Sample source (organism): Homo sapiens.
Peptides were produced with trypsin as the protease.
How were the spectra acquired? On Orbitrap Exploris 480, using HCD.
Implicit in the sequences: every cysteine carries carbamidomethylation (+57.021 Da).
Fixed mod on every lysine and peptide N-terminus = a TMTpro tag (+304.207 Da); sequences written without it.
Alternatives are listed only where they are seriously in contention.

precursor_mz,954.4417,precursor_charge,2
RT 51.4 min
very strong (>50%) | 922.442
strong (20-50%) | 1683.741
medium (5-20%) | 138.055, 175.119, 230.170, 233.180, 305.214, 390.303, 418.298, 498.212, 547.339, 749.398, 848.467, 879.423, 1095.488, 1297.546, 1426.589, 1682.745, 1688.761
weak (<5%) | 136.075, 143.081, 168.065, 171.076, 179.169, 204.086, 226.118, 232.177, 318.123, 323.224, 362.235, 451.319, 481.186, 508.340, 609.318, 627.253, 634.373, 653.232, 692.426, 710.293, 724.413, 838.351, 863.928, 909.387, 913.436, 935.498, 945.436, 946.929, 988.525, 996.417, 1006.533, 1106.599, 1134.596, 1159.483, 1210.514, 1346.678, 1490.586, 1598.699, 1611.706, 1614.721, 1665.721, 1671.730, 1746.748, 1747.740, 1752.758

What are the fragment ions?
m/z 175.119: y(1)
m/z 498.212: y(3)
m/z 627.253: y(4)
m/z 1159.483: y(9)
m/z 1490.586: y(12)
m/z 418.298: b(1)
m/z 547.339: b(2)
m/z 634.373: b(3)
m/z 749.398: b(4)
m/z 848.467: b(5)
m/z 935.498: b(6)
m/z 1006.533: b(7)
m/z 1134.596: b(8)
m/z 318.123: y(2)-NH3
m/z 481.186: y(3)-NH3
m/z 710.293: y(5)-CH4SO
m/z 838.351: y(6)-CH4SO
m/z 909.387: y(7)-CH4SO
m/z 996.417: y(8)-CH4SO
m/z 1095.488: y(9)-CH4SO
m/z 1210.514: y(10)-CH4SO
m/z 1297.546: y(11)-CH4SO
m/z 1426.589: y(12)-CH4SO
m/z 988.525: b(7)-H2O
m/z 1346.678: b(10)-CH4SO
m/z 390.303: a(1)
m/z 1106.599: a(8)
m/z 922.442: p-CH4SO++
m/z 945.436: p-H2O++
m/z 136.075: Y immonium
m/z 305.214: whole tag

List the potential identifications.
LESDVSAQM(+15.99)EYCR
Posterior probability: 99%

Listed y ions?
y1, y3, y4, y9 and y12.

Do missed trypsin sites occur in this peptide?
None were missed.